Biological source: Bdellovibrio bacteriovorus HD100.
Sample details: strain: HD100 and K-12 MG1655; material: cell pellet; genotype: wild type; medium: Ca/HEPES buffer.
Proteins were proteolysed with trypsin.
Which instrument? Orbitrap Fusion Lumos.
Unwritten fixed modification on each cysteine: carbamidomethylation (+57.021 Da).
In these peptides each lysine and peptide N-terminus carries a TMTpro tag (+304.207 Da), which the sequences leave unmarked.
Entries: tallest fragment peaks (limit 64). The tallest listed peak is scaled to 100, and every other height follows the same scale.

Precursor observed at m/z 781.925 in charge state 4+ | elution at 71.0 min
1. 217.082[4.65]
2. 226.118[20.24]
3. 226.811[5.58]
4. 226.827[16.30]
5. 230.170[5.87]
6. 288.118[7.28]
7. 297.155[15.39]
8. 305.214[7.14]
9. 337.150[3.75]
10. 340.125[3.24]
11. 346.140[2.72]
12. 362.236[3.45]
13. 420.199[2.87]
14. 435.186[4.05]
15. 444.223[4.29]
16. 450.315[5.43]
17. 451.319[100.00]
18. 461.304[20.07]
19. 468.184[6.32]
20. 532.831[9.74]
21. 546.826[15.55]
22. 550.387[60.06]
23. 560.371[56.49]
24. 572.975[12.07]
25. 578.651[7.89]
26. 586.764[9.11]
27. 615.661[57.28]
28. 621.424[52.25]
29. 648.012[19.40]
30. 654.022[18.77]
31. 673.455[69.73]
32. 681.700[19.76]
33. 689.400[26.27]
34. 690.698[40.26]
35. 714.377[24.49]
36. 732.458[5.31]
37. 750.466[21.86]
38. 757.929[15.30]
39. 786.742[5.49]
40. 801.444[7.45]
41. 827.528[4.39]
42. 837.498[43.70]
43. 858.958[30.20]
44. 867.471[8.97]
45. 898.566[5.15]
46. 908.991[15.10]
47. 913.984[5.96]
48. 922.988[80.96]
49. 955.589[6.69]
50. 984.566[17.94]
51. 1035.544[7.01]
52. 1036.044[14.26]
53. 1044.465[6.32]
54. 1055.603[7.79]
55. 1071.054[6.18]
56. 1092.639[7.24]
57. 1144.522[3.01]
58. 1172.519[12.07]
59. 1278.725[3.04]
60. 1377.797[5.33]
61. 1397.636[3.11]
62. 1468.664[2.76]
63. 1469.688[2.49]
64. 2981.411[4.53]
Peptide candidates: {"GVVIPGAGHWVHSDQPQAFSEAVK": 0.99}
Modified residues: only the fixed ones
Chemical formula: C130[13C]14H220N34[15N]4O39
Cleavages seen: 22 of 23
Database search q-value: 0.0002
Organism: Bdellovibrio bacteriovorus
Measured neutral mass: 3123.671 Da
Annotated peaks: 217.082 [internal SE] | 226.118 [internal QP] | 288.118 [internal SEA] | 297.155 [internal PQA] | 305.214 [whole tag] | 340.125 [internal HSD] | 362.236 [b1] | 420.199 [internal PGAGH] | 435.186 [internal AFSE] | 444.223 [internal PQAF] | 451.319 [y1] | 461.304 [b2] | 468.184 [internal HSDQ] | 546.826 [b9^2] | 550.387 [y2] | 560.371 [b3] | 572.975 [b14^3] | 615.661 [b15^3] | 621.424 [y3] | 648.012 [b16^3] | 673.455 [b4] | 689.400 [b11^2] | 690.698 [b17^3] | 714.377 [b18^3] | 732.458 [y4-H2O] | 750.466 [y4] | 757.929 [b12^2] | 801.444 [b13^2] | 827.528 [b6] | 837.498 [y5] | 858.958 [b14^2] | 898.566 [b7] | 913.984 [b15-H2O^2] | 922.988 [b15^2] | 955.589 [b8] | 984.566 [y6] | 1035.544 [b17^2] | 1036.044 [b17^2 iso1] | 1055.603 [y7] | 1071.054 [b18^2] | 1092.639 [b9] | 1278.725 [b10] | 1377.797 [b11]